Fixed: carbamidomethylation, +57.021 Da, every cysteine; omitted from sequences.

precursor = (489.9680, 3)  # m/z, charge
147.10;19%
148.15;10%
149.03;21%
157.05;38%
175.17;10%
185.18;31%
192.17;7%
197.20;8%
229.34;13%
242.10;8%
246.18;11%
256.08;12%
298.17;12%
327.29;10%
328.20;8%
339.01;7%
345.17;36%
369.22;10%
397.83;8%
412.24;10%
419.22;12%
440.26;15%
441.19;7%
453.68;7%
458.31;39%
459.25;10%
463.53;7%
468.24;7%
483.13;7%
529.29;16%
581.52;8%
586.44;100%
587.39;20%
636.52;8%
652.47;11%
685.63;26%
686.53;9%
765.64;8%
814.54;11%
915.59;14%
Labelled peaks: 175.17 = y1, 246.18 = y2, 345.17 = y3, 458.31 = y4, 529.29 = y5, 586.44 = y6, 814.54 = y8, 915.59 = y9, 185.18 = b2, 298.17 = b3, 369.22 = b4, 440.26 = b5, 157.05 = y1-H2O or a2, 459.25 = y4 13C, 587.39 = y6 13C
Best match: ALIAALTEVGALVAR
Estimated confidence: 99%
Alternative assignments: nothing close
Modified residues: none; Chemical formula: C66H118N18O19; Matched intensity: 59%; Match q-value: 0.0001; Protein match: Isoleucine--tRNA ligase (ileS, A0AAX3WNY5); Position in protein: 419-433; Organism: Methylorubrum extorquens; Measured neutral mass: 1466.882 Da

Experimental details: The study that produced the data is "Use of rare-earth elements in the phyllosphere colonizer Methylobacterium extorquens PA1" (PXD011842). The biological material was derived from Methylorubrum extorquens PA1. Experimental condition: strain: PA1; material: bacterial cells; setting: in planta (Arabidopsis thaliana phyllosphere). Digested with trypsin. Fragmentation: HCD; instrument: Orbitrap Fusion. Fragment masses are of low resolution, good to about 0.5 m/z.